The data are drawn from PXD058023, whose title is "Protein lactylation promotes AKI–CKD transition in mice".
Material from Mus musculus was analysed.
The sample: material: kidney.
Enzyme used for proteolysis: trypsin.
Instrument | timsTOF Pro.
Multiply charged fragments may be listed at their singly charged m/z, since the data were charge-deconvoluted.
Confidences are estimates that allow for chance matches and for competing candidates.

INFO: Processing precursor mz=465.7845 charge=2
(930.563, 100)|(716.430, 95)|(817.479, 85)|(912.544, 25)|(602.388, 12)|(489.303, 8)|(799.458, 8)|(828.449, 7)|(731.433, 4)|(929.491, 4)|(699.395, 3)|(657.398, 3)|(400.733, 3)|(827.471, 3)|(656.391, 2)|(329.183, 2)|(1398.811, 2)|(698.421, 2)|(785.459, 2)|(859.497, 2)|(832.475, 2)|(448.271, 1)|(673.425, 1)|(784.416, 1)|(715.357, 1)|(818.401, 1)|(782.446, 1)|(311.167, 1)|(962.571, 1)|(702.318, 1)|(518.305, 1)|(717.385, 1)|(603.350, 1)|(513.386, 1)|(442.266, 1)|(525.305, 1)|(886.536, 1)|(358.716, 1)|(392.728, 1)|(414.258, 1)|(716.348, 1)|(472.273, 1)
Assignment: ITNLK(+86.04)QK
P(correct): 80%
Other candidates: ITNLKQK(+86.04) 10%
From protein: Fibrinogen gamma chain (Fgg, Q8VCM7); Position in protein: 146-152; Organism: Mus musculus; Neutral mass: 929.554 Da
Ions assigned, assuming the first: {"b3-H2O": 311.17, "b3": 329.18, "y5++": 358.72, "b6++": 392.73, "y6-NH3++": 400.73, "b4": 442.27, "y3-NH3": 472.27, "y3": 489.30, "y4": 602.39, "b5": 656.39, "y5": 716.43, "y6": 817.48, "precursor": 930.56}